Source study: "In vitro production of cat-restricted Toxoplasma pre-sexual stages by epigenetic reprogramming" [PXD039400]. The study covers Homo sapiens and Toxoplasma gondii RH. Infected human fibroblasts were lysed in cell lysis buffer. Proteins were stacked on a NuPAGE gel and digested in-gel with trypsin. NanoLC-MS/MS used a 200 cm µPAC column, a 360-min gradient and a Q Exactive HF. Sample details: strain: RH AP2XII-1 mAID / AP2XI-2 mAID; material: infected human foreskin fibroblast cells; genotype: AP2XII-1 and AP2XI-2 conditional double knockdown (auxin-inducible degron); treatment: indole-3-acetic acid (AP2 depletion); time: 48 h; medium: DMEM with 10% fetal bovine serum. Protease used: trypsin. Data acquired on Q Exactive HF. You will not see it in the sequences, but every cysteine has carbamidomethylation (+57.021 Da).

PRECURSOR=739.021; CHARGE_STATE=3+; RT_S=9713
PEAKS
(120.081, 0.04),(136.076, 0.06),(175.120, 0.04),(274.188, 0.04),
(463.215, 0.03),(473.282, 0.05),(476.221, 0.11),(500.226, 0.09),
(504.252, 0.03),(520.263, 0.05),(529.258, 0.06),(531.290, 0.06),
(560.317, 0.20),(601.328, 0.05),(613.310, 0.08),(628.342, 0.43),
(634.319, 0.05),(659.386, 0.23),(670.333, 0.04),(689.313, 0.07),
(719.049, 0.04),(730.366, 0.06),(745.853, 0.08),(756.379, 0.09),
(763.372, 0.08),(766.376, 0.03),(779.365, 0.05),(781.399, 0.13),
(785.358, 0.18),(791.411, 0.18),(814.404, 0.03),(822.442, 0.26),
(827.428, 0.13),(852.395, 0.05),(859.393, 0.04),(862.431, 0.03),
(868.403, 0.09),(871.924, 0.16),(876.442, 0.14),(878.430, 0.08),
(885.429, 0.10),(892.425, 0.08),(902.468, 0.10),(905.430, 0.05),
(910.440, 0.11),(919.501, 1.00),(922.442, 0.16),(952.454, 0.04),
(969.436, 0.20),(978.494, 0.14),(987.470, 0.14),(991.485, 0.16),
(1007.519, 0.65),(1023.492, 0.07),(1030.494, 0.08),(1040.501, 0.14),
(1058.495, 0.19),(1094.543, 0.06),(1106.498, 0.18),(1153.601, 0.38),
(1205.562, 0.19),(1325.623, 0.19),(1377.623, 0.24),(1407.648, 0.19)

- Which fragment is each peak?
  [(175.120, "y1 +R"), (634.319, "y5"), (763.372, "y6 +E"), (876.442, "y7 +L"), (991.485, "y8 +D"), (1106.498, "y9 +D"), (1205.562, "y10 +V"), (1377.623, "y12 +GD"), (689.313, "y12++"), (745.853, "y13++ +L"), (852.395, "y15-NH3++"), (120.081, "imm(F)"), (136.076, "imm(Y)")]

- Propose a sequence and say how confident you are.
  {"LAYFTELGDVDDLENHHAR": "99%"}
Likely co-fragmented peptide: HSFQIGDTTAFSPYVSGGIAR, 3+, precursor 737.70. Ions: y5 473.282, b4 500.226, y6 560.317, b5 613.310, y7 659.386, b6 670.333, b7 785.358, y9 919.501, b10 1058.495, y11 1153.601